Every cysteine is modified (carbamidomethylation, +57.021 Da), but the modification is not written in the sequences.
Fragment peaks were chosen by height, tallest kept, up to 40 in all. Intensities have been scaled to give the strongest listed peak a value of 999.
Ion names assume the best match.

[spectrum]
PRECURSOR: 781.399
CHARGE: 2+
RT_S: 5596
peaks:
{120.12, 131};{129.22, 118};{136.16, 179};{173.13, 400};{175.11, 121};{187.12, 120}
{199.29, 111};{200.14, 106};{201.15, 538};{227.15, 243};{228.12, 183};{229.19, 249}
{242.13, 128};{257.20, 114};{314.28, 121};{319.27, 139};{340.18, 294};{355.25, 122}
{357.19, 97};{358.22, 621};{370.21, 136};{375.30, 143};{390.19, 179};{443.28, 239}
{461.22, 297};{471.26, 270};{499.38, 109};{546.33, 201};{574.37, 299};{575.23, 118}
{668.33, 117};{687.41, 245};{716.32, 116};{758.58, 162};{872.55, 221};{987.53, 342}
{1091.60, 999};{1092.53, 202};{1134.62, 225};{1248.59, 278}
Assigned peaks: 136.16 (immonium Y), 175.11 (y1), 201.15 (a2), 229.19 (b2), 340.18 (b3-H2O), 357.19 (y3-H2O), 358.22 (b3), 375.30 (y3), 443.28 (a4), 471.26 (b4), 546.33 (y9++), 1091.60 (y9), 1092.53 (y9 iso1)
Best hit: MPEIPELVYDSLR
Confidence in the match: likely
Competing matches: MPELPELVYDSLR - unlikely
These differ only by I and L, which have the same mass.
Measured neutral mass: 1560.783 Da

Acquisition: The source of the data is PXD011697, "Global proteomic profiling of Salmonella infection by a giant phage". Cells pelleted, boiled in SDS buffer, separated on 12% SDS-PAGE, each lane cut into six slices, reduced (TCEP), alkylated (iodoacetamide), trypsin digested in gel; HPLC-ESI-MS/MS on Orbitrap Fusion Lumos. Experimental condition: organism: Salmonella enterica serovar Typhimurium; material: cells; medium: M9CA medium with glucose. Protease: trypsin. Spectra were acquired on Orbitrap Fusion Lumos. Low-resolution MS/MS; allow 0.5 m/z on fragment masses.